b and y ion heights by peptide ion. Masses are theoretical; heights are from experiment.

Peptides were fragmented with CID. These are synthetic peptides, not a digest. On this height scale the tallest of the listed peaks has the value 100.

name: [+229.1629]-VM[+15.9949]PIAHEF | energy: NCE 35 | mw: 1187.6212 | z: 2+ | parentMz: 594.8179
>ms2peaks
295.129  2 y2
430.702  1 y7++
432.188  19 y3
447.757  88 b6++
476.274  9 b2
503.225  12 y4
512.278  100 b7++
573.327  4 b3
686.411  22 b4
713.362  4 y6
757.448  53 b5
860.397  2 y7
894.507  16 b6

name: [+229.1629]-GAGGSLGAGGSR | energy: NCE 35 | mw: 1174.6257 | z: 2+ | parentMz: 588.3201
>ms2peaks
175.119  14 y1
262.151  3 y2
287.192  35 b1
319.172  5 y3
358.229  40 b2
376.194  17 y4
381.199  1 y9++
409.709  1 y10++
415.250  18 b3
445.228  5 y11++
447.231  12 y5
472.272  25 b4
504.252  36 y6
559.304  62 b5
617.337  18 y7
672.388  72 b6
704.369  14 y8
729.409  78 b7
761.390  21 y9
800.446  100 b8
818.411  81 y10
857.468  54 b9
889.449  41 y11
914.489  39 b10
1001.521  53 b11

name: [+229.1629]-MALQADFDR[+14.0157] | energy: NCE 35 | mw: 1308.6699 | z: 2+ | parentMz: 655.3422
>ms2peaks
189.135  12 y1
361.211  14 b1
432.248  17 b2
451.230  87 y3
545.332  19 b3
566.257  4 y4
637.294  7 y5
673.390  17 b4
744.428  9 b5
765.353  9 y6
859.455  100 b6
878.437  14 y7
949.474  21 y8
1006.523  6 b7
1121.550  53 b8

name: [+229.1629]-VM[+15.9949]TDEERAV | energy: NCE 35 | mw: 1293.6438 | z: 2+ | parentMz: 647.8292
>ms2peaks
329.239  14 b1
345.224  14 y3
474.267  100 y4
553.771  43 b7++
589.290  29 b8++
603.310  86 y5
692.349  57 b4
821.391  71 b5
950.434  14 b6

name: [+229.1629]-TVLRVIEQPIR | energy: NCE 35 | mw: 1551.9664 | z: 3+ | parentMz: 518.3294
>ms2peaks
175.119  20 y1
288.203  1 y2
331.218  3 b1
350.239  42 b4++
378.224  1 y6++
385.256  15 y3
399.774  7 b5++
430.286  13 b2
456.316  12 b6++
505.809  2 y8++
513.314  19 y4
520.837  9 b7++
543.370  9 b3
562.351  4 y9++
584.866  100 b8++
611.885  5 y10++
633.393  55 b9++
642.357  22 y5
689.935  86 b10++
699.471  79 b4
755.441  13 y6
854.509  14 y7
1168.725  2 b8

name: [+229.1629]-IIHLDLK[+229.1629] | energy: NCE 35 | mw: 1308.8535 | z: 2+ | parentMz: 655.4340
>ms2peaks
343.254  38 b1
376.276  18 y1
427.768  3 y5++
456.338  37 b2
484.311  4 y6++
489.360  100 y2
593.397  27 b3
604.387  36 y3
706.481  17 b4
717.471  28 y4
821.508  82 b5
854.530  55 y5
934.592  8 b6
967.614  44 y6

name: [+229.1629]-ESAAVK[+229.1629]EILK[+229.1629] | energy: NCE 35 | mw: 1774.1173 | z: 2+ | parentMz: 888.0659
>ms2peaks
359.213  20 b1
376.276  65 y1
446.245  16 b2
489.360  56 y2
517.282  28 b3
522.826  6 b6++
544.876  13 y5++
587.348  42 b7++
588.319  56 b4
594.410  11 y6++
602.444  56 y3
629.929  33 y7++
643.890  47 b8++
665.447  15 y8++
687.387  41 b5
700.432  60 b9++
708.963  100 y9++
731.486  41 y4
1044.645  40 b6
1088.744  66 y5
1173.688  69 b7
1187.813  35 y6
1258.850  35 y7
1286.772  54 b8
1329.887  16 y8
1399.856  73 b9
1416.919  36 y9

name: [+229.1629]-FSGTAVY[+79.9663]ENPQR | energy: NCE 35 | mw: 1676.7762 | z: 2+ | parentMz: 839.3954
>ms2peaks
303.178  2 y2
377.239  60 b1
400.230  52 y3
464.271  32 b2
493.211  3 y7++
514.273  100 y4
521.292  25 b3
528.729  2 y8++
579.253  5 y9++
607.764  3 y10++
622.340  48 b4
643.316  17 y5
651.280  2 y11++
693.377  47 b5
792.445  65 b6
886.345  48 y6
985.414  37 y7
1035.475  17 b7
1056.451  53 y8
1157.499  28 y9
1164.518  70 b8
1214.520  35 y10
1278.561  75 b9
1301.552  65 y11
1375.613  1 b10
1503.672  27 b11

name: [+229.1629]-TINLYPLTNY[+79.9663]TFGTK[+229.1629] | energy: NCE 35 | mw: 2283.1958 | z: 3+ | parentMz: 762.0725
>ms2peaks
331.218  4 b1
341.210  1 y4++
376.276  51 y1
391.734  1 y5++
444.302  4 b2
477.323  15 y2
513.249  3 y6++
534.345  43 y3
558.345  6 b3
570.270  9 y7++
620.794  16 y8++
671.429  20 b4
677.336  9 y9++
681.413  22 y4
725.863  49 y10++
782.461  25 y5
807.394  5 y11++
834.492  100 b5
863.936  2 y12++
920.958  2 y13++
931.545  2 b6
977.500  2 y14++
1025.491  6 y6
1044.629  21 b7
1139.534  4 y7
1145.677  11 b8
1240.581  2 y8
1259.720  1 b9
1450.718  1 y10
1502.749  2 b10
1603.797  1 b11

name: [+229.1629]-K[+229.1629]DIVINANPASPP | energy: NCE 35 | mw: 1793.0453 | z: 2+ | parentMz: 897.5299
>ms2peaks
468.245  2 y5
571.371  1 b6++
606.889  2 b7++
663.911  24 b8++
702.455  2 b2
712.437  4 b9++
747.956  24 b10++
791.472  100 b11++
815.539  1 b3
839.998  8 b12++
880.452  2 y9
914.608  1 b4
1027.692  3 b5
1141.734  1 b6
1212.772  2 b7
1326.815  8 b8
1494.904  1 b10
1581.937  11 b11